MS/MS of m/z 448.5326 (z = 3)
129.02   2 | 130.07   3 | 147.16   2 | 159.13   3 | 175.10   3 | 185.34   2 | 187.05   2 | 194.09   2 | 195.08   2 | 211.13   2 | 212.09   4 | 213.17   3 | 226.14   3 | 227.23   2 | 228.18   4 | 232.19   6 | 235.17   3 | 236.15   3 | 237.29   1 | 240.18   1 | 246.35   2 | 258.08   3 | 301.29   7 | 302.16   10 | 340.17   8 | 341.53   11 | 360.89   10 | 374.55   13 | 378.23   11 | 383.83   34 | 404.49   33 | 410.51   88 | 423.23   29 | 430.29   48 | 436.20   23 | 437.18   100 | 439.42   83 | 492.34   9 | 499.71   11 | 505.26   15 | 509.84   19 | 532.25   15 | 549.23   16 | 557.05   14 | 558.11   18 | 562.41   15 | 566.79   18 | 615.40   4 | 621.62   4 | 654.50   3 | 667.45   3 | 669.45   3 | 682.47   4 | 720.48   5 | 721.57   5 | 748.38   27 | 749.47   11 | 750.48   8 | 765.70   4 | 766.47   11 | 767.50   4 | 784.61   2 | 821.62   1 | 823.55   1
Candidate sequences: {"NPNDHPHGGGEGR": 0.99}
Mods: none
Elemental formula: C53H78N22O20
Calculated mass: 1342.5763 Da
Intensity explained: 39%
Bonds covered: 10 of 12
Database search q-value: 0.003
Source protein: Large ribosomal subunit protein uL2 (rplB, A6QJ89)
Neutral mass: 1342.576 Da
Termini: one end was not made by the enzyme
Residues the ladder does not order: none
Peak identities:
410.51,y12(3+)
383.83,y8(2+)
423.23,b4-H2O
748.38,y8-H2O
509.84,y10(2+)
566.79,y11(2+)
532.25,y6
557.05,b11(2+)
378.23,y11(3+)
766.47,y8
749.47,y8-H2O+i
302.16,y9(3+)
492.34,b10(2+)
232.19,y2
212.09,b2
615.40,y12(2+)
767.50,y8+i
669.45,y7
175.10,y1

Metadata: Origin (species): Staphylococcus aureus subsp. aureus str. Newman. Recorded for this sample: strain: Newman; material: cells; medium: chemically defined medium without methionine; treatment: methionine addition after methionine deprivation; dose: 10 mM methionine. Peptides were produced with trypsin as the protease. Low-resolution MS/MS; allow 0.5 m/z on fragment masses.